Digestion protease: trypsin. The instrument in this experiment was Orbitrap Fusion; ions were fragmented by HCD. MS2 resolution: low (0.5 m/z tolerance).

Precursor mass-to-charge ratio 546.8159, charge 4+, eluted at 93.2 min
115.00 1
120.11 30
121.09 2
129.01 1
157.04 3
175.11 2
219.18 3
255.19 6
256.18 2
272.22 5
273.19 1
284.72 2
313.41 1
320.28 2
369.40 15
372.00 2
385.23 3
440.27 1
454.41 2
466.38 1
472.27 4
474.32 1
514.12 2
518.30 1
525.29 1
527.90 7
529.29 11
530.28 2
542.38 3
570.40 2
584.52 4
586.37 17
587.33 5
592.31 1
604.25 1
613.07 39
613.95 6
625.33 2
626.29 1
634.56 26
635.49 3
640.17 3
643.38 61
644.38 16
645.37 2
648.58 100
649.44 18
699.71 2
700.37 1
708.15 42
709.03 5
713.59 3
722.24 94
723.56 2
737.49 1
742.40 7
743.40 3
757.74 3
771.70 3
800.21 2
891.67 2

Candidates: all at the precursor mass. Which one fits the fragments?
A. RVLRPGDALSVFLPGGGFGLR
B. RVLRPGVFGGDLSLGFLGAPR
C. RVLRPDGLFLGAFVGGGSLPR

(C)

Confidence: 0.99
Identified fragments: 120.11 = imm(F) | 157.04 = y1-18 | 255.19 = y2-17 | 272.22 = y2 | 369.40 = b6^2 or b3 | 385.23 = y3 | 472.27 = y4 | 529.29 = y5 | 530.28 = y5 M+1 | 542.38 = precursor-18^4 | 584.52 = b10^2 | 586.37 = y6 | 587.33 = y6 M+1 | 613.07 = b11^2 | 643.38 = y7 | 644.38 = y7 M+1 | 648.58 = b12^2 | 722.24 = b13^2 | 742.40 = y8 | 743.40 = y8 M+1 | 771.70 = b14^2